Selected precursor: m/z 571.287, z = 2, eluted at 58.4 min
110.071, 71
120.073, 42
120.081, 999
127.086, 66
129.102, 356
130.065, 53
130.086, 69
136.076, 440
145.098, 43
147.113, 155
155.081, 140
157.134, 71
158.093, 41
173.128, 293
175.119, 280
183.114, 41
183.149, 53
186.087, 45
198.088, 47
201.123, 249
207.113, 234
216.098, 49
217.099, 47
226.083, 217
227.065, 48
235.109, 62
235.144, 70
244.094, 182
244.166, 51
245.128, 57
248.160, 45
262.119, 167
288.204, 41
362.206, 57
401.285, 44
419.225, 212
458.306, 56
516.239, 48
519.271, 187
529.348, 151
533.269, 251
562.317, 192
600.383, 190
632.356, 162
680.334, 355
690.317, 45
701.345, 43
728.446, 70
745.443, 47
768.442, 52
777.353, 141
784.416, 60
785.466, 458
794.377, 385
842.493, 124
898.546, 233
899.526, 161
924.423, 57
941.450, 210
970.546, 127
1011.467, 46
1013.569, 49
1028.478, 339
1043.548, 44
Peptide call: ISFNFNGNTK (99%)
Mods: none; Molecular formula: C51H76N14O16; Monoisotopic mass: 1140.5564 Da; Explained intensity: 52%; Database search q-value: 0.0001; Order not shown by the fragments: none
Identified fragments:
ion	m/z
immonium F	120.081
y7	794.377
y1-H2O	129.102
y6	680.334
y9	1028.478
a2	173.128
y5	533.269
b2	201.123
SF-CO internal	207.113
y4	419.225
y8	941.450
FN internal	262.119
y1	147.113
y7-NH3	777.353
y1-NH3	130.086
SF internal	235.109
y8-NH3	924.423
y3	362.206
NT internal	216.098
y5-NH3	516.239
NT-H2O internal	198.088
SF-H2O internal	217.099
y2	248.160
b2-H2O	183.114
Probably mixed in: QDIGQAAGLLR [z=2] - y1 175.119, b2 244.094, y2 288.204, y3 401.285, y4 458.306, y5 529.348, y6 600.383, y8 785.466, y9 898.546, y10 1013.569

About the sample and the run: Sample origin: Solanum lycopersicum. Digested with trypsin. Instrument for these spectra: Q Exactive.